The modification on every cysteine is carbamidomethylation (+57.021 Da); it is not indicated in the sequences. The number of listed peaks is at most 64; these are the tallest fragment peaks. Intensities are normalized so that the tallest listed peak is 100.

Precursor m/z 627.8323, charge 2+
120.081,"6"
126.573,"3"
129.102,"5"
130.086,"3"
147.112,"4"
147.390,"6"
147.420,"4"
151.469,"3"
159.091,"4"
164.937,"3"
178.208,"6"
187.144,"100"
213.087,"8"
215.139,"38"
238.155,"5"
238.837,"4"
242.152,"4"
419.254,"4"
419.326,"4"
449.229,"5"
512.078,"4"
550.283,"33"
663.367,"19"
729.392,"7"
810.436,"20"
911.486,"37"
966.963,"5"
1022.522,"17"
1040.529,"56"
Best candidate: TLETFITNTSK
Reliability: 99%
Modified residues: none
Elemental formula: C55H91N13O20
Precursor mass error: -0.2 ppm
From protein: Nesprin-1-like isoform X1 (LOC113497210, A0A7E5VVT2)
Position in protein: 9670-9680
Precursor neutral mass: 1253.650 Da
Residues whose order the peaks leave open: T1-L2, N8-S10
Interpreted peaks:
120.081,"6" = immonium F
126.573,"3" = ?
129.102,"5" = y1-H2O
130.086,"3" = y1-NH3
147.112,"4" = y1
147.390,"6" = ?
147.420,"4" = ?
151.469,"3" = ?
159.091,"4" = ?
164.937,"3" = ?
178.208,"6" = ?
187.144,"100" = a2
213.087,"8" = ?
215.139,"38" = b2
238.155,"5" = ?
238.837,"4" = ?
242.152,"4" = ?
419.254,"4" = ?
419.326,"4" = ?
449.229,"5" = y4
512.078,"4" = ?
550.283,"33" = y5
663.367,"19" = y6
729.392,"7" = ?
810.436,"20" = y7
911.486,"37" = y8
966.963,"5" = ?
1022.522,"17" = y9-H2O
1040.529,"56" = y9

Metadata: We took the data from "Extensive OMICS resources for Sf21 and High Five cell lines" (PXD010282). Organisms in this study: Spodoptera frugiperda and Trichoplusia ni. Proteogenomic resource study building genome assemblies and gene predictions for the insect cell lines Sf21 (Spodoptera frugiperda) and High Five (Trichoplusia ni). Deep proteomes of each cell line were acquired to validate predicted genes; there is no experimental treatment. Proteins were digested with trypsin. The software merged each recognised isotope cluster into one peak at charge 1.